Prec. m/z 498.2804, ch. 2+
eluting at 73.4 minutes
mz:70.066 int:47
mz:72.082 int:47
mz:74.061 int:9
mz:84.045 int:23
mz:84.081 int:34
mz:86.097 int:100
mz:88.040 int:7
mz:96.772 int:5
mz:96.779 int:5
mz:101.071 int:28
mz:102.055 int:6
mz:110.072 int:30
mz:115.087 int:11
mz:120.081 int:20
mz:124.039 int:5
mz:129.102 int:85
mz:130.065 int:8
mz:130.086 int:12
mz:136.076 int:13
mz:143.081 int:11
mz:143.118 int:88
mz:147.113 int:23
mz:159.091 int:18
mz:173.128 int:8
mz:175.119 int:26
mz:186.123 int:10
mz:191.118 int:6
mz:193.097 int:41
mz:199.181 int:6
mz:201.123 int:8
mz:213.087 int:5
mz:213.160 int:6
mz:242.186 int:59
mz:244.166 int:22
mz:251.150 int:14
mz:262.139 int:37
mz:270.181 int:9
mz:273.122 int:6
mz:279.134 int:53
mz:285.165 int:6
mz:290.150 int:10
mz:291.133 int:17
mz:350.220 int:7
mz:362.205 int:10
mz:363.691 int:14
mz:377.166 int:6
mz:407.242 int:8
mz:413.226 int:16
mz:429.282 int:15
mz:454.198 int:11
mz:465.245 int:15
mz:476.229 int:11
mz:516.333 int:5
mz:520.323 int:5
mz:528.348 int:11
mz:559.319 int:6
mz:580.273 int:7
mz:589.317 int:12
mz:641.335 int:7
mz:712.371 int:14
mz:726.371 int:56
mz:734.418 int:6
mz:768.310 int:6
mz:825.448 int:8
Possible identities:
1. (+57.02)-LVHLVDDK: favoured, 80%
Precursor neutral mass: 994.546 Da
Assigned peaks:
mz:70.066 int:47 unassigned
mz:72.082 int:47 immonium V
mz:74.061 int:9 unassigned
mz:84.045 int:23 unassigned
mz:84.081 int:34 immonium K-NH3
mz:86.097 int:100 immonium L/I
mz:88.040 int:7 immonium D
mz:96.772 int:5 unassigned
mz:96.779 int:5 unassigned
mz:101.071 int:28 unassigned
mz:102.055 int:6 unassigned
mz:110.072 int:30 immonium H
mz:115.087 int:11 unassigned
mz:120.081 int:20 unassigned
mz:124.039 int:5 unassigned
mz:129.102 int:85 y1-H2O
mz:130.065 int:8 unassigned
mz:130.086 int:12 y1-NH3
mz:136.076 int:13 unassigned
mz:143.081 int:11 unassigned
mz:143.118 int:88 a1
mz:147.113 int:23 y1
mz:159.091 int:18 unassigned
mz:173.128 int:8 unassigned
mz:175.119 int:26 unassigned
mz:186.123 int:10 unassigned
mz:191.118 int:6 unassigned
mz:193.097 int:41 unassigned
mz:199.181 int:6 unassigned
mz:201.123 int:8 unassigned
mz:213.087 int:5 unassigned
mz:213.160 int:6 int(LV)
mz:242.186 int:59 a2
mz:244.166 int:22 unassigned
mz:251.150 int:14 int(HL)
mz:262.139 int:37 y2
mz:270.181 int:9 b2
mz:273.122 int:6 unassigned
mz:279.134 int:53 unassigned
mz:285.165 int:6 unassigned
mz:290.150 int:10 unassigned
mz:291.133 int:17 unassigned
mz:350.220 int:7 int(VHL)
mz:362.205 int:10 unassigned
mz:363.691 int:14 y6^2
mz:377.166 int:6 y3
mz:407.242 int:8 b3
mz:413.226 int:16 y7^2
mz:429.282 int:15 unassigned
mz:454.198 int:11 unassigned
mz:465.245 int:15 int(HLVD)
mz:476.229 int:11 y4
mz:516.333 int:5 unassigned
mz:520.323 int:5 b4
mz:528.348 int:11 unassigned
mz:559.319 int:6 unassigned
mz:580.273 int:7 unassigned
mz:589.317 int:12 y5
mz:641.335 int:7 unassigned
mz:712.371 int:14 unassigned
mz:726.371 int:56 y6
mz:734.418 int:6 b6
mz:768.310 int:6 unassigned
mz:825.448 int:8 y7

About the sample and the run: Experimental condition: organism: Synechococcus; treatment: cyanophage infection. The protease used was trypsin. Note that the data were acquired on Q Exactive with HCD fragmentation.